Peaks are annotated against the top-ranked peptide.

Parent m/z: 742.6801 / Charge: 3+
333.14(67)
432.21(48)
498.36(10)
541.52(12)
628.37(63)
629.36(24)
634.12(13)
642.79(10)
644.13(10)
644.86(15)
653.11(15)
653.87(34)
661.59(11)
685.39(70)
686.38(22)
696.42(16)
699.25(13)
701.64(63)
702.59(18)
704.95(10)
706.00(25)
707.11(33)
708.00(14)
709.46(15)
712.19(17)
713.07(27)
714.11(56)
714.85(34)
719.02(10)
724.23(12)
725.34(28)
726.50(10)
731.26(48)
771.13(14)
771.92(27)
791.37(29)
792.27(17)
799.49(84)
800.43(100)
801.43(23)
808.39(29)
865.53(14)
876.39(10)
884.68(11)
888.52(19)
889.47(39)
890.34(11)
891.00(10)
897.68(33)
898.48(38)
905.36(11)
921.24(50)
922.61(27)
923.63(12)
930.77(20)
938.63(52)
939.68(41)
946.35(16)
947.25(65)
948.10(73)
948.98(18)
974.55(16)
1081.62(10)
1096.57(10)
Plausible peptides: no peptide assigned

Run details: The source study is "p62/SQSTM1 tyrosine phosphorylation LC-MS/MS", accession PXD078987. Origin (species): Homo sapiens. The enzyme used for digestion was trypsin. Fragmentation was carried out by CID, with LTQ Orbitrap Elite as the instrument. Fragment tolerance: 0.5 m/z.